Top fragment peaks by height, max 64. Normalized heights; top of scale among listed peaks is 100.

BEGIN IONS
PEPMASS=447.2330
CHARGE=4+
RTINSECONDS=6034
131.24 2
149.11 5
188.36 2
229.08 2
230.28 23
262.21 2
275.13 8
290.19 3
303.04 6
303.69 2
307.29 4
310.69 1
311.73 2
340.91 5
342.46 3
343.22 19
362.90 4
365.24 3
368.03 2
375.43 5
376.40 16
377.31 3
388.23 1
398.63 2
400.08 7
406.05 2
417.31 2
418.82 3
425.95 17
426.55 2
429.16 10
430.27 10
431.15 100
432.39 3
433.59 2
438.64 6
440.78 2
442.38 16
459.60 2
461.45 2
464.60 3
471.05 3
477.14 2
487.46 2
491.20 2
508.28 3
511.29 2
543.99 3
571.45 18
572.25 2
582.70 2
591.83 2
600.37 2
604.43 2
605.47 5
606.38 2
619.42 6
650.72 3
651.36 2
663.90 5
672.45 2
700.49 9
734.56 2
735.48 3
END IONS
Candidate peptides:
#1 [TMT6plex]-LVEEAIQC[Carbamidomethyl]AEK[TMT6plex] and a calcium ion in place of two protons (+37.947 Da), position not fixed by the fragments: fairly high, 90%
Neutral mass: 1784.903 Da
Assigned peaks:
343.22 → b1
376.40 → y1
442.38 → b2
508.28 → y6²⁺
543.99 → y7²⁺
571.45 → b3
700.49 → b4

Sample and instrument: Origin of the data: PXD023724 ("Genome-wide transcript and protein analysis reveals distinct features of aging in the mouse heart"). The biological source of the sample is Mus musculus. The proteins underwent trypsin digestion. The peptide ions were fragmented by CID; the mass spectrometer was Orbitrap Fusion. Fragment m/z values are accurate only to about 0.5.